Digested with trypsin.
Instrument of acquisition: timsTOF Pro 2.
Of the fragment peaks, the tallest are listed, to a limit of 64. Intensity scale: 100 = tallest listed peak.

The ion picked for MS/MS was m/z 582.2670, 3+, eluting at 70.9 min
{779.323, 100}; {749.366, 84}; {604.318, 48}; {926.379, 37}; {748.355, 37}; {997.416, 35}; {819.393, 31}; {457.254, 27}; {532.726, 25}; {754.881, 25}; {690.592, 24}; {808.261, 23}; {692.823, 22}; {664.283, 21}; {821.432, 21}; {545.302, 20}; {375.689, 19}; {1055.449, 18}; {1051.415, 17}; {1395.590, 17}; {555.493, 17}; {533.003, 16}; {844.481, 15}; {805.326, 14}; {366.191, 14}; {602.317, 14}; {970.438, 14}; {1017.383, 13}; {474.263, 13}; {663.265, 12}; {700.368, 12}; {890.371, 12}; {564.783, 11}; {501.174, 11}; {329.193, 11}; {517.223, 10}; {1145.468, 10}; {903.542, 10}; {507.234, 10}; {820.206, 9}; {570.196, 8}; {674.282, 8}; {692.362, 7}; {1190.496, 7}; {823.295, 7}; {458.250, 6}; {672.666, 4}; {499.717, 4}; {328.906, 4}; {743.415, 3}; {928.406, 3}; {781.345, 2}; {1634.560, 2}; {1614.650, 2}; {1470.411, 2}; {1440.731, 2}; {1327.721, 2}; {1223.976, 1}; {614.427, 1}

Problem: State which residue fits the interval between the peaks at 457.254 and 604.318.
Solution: Here the gap is 147.064, a match for phenylalanine (F) with its residue mass of 147.068.

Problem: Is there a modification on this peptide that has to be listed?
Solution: No, none to report.

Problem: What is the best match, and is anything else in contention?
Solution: KGTDDFDFAGSFQGPR (confidence 99%)

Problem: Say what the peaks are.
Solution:
* 329.19 = y3
* 457.25 = y4
* 604.32 = y5
* 517.22 = b5
* 664.28 = b6
* 779.32 = b7
* 926.38 = b8
* 997.42 = b9

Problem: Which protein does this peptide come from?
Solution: CCAAT/enhancer-binding protein zeta (CEBPZ, Q03701), residues 949 to 964.

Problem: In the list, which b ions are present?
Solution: b5, b6, b7, b8 and b9.

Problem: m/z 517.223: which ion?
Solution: m/z: 517.223 | Ion: b5 | Description: the first 5 residues (KGTDD), charge 1+